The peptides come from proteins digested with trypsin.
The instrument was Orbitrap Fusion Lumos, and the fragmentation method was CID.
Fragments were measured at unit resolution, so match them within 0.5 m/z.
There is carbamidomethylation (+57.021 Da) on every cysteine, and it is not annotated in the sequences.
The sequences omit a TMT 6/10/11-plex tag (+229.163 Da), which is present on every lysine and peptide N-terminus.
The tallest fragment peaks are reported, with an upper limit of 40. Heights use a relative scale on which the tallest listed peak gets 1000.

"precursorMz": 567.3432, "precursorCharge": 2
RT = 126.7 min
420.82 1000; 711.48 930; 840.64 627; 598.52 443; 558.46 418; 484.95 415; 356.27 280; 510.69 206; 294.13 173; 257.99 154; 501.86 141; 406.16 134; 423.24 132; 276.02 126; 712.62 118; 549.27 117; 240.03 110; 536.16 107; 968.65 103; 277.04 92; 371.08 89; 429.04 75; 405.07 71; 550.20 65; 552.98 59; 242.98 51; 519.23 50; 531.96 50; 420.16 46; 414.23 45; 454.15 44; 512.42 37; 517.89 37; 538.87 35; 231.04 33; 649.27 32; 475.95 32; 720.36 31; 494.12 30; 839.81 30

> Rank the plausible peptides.
AIALLEQF [near certain, 99%]

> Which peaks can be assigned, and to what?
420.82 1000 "?"; 711.48 930 "b5"; 840.64 627 "b6"; 598.52 443 "b4"; 558.46 418 "precursor-H2O++"; 484.95 415 "?"; 356.27 280 "?"; 510.69 206 "?"; 294.13 173 "y2"; 257.99 154 "?"; 501.86 141 "?"; 406.16 134 "y3-NH3"; 423.24 132 "y3"; 276.02 126 "y2-H2O"; 712.62 118 "b5 isotope"; 549.27 117 "?"; 240.03 110 "?"; 536.16 107 "y4"; 968.65 103 "b7"; 277.04 92 "?"; 371.08 89 "?"; 429.04 75 "?"; 405.07 71 "y3-H2O"; 550.20 65 "?"; 552.98 59 "?"; 242.98 51 "?"; 519.23 50 "y4-NH3"; 531.96 50 "?"; 420.16 46 "?"; 414.23 45 "b2"; 454.15 44 "?"; 512.42 37 "?"; 517.89 37 "?"; 538.87 35 "?"; 231.04 33 "?"; 649.27 32 "y5"; 475.95 32 "?"; 720.36 31 "y6"; 494.12 30 "?"; 839.81 30 "?"

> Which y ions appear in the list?
y2, y3, y4, y5 and y6.

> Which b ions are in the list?
b2, b4, b5, b6 and b7.

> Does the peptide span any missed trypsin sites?
No, none.

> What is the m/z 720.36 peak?
m/z 720.36 is labelled y6, which refers to the last 6 residues (ALLEQF), charge 1+.